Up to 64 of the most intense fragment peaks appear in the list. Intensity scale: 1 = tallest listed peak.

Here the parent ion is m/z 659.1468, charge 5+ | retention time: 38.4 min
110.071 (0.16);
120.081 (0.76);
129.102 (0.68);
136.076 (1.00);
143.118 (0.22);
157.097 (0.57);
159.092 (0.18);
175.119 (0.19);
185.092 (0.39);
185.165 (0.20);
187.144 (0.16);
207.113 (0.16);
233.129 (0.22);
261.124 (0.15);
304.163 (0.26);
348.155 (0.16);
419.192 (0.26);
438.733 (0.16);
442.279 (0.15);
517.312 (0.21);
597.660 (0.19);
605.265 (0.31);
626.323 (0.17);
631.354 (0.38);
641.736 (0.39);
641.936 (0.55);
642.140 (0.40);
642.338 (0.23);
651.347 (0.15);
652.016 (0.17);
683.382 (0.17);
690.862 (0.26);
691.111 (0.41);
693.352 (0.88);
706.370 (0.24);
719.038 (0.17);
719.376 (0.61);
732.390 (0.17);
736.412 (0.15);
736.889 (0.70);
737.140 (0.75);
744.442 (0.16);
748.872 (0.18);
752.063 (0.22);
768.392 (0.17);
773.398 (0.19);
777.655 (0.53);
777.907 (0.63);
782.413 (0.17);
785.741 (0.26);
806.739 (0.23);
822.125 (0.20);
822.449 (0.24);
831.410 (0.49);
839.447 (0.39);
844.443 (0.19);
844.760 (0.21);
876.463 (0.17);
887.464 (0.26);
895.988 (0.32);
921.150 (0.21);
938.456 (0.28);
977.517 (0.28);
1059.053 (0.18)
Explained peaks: y1+ at 175.12, y5+ at 517.31, y6+ at 631.35, y7+ at 744.44, y15++ at 839.45, y16++ at 895.99, y16+++ at 597.66, y17++ at 977.52, y17+++ at 652.02, y18++ at 1059.05, y18+++ at 706.37, y20+++ at 768.39, y21+++ at 806.74, y28^5 at 641.74, b2+ at 185.09, b3+ at 348.16, b4+ at 419.19, a2+ at 157.10, immonium F at 120.08, immonium Y at 136.08, y28^5 iso1 at 641.94, y28^5 iso2 at 642.14, y28^5 iso3 at 642.34
Interpretation: SPYAITKLDGEYYLNMFRAEGKINTAAVR - 0.99
PTMs: none | Elemental formula: C148H231N39O44S | Error: +6.6 ppm | Share of listed intensity explained: 39% | Cleavages seen: 14 of 28 | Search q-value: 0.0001 | Organism: Akkermansia muciniphila | Residues the ladder does not order: I5-L8, G10-E11, N15-K22, T25-V28

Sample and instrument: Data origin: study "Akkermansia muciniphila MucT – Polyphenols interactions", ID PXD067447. The sample was taken from Akkermansia muciniphila ATCC BAA-835. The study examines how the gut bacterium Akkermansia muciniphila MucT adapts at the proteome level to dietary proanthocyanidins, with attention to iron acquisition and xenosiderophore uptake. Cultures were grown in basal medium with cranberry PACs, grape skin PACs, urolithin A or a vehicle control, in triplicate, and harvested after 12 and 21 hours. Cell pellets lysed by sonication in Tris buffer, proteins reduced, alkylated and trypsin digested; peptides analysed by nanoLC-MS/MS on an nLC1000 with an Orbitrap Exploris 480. The sample: strain: MucT (ATCC BAA-835); material: cells; medium: basal medium; treatment: vehicle control; time: 12 h. enzyme=trypsin. Precursors were fragmented using HCD; instrument: Orbitrap Exploris 480.